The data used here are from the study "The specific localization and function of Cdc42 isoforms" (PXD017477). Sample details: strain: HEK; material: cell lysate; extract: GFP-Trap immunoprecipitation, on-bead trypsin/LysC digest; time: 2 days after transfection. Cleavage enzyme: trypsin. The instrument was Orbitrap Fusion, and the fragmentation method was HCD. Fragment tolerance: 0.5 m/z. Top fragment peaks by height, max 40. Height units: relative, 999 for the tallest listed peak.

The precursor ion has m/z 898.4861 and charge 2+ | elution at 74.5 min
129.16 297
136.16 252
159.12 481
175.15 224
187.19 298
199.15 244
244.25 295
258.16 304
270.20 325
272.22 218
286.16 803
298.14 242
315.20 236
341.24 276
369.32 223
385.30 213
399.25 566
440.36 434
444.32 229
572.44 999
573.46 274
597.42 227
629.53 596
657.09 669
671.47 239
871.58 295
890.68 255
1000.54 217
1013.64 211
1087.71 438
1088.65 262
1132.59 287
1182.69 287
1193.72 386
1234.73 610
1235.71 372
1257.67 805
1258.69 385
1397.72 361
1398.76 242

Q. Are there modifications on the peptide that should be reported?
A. No, none to report.

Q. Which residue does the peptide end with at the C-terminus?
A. Lysine, symbol K.

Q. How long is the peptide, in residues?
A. The peptide has 16 residues.

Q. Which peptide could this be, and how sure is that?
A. DAVLYFSESLVPTARK - confident

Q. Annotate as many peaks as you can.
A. 129.16 is y1-H2O, 136.16 is imm. Y, 159.12 is a2, 187.19 is b2, 258.16 is a3, 286.16 is b3, 399.25 is b4, 572.44 is y5, 573.46 is y5 isotope, 671.47 is y6, 871.58 is y8, 1000.54 is y9, 1087.71 is y10, 1088.65 is y10 isotope, 1234.73 is y11, 1235.71 is y11 isotope, 1397.72 is y12, 1398.76 is y12 isotope

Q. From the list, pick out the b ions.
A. b2, b3 and b4.

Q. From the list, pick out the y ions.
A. y5, y6, y8, y9, y10, y11 and y12.

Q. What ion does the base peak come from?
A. At m/z 572.44: y5, corresponding to the last 5 residues (PTARK), charge 1+.

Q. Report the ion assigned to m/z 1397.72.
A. Identity of m/z 1397.72: y12 - the last 12 residues (YFSESLVPTARK), charge 1+.